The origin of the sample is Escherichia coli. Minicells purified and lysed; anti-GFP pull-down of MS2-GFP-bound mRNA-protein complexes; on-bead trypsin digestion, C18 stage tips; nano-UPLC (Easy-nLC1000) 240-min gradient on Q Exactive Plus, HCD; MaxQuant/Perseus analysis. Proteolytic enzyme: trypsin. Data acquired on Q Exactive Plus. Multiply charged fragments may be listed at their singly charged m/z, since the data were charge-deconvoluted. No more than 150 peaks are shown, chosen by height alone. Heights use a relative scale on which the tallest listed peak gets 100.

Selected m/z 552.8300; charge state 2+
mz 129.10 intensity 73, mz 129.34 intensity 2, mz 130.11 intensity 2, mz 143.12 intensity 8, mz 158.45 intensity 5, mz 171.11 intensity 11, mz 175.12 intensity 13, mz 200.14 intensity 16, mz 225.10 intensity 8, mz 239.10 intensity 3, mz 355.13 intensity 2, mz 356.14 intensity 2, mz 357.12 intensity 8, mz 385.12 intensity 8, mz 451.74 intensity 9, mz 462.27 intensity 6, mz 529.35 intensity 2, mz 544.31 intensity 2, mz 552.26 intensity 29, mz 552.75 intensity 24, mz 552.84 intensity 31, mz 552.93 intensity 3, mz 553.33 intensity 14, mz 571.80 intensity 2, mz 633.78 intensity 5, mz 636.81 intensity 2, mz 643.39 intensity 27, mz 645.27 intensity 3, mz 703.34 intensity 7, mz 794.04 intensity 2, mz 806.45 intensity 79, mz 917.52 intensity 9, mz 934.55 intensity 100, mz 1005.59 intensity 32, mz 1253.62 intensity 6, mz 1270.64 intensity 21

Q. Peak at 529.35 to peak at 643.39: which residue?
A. That is a gap of 114.04, so it matches asparagine (N) (residue mass 114.04).

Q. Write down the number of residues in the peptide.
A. Residue count: 9.

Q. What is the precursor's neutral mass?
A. Using (m/z − 1.00728) × 2, the mass is 1103.645 Da.

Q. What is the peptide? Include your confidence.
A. VAKYNQLIR
Posterior probability: 99%

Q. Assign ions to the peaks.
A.
- 175.12: y1
- 529.35: y4
- 643.39: y5
- 806.45: y6
- 934.55: y7
- 1005.59: y8
- 171.11: b2
- 462.27: b4
- 917.52: y7-NH3
- 143.12: a2
- 544.31: prec-NH3²⁺
- 200.14: internal AK

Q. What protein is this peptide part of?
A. Enolase (eno, P0A6Q1), residues 403 to 411.

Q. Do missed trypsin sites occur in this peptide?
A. The missed-cleavage count is 1, with no cut after K3.

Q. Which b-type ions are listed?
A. b2 and b4.

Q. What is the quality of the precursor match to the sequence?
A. Compared with the calculated m/z (552.8298), the error amounts to +0.3 ppm.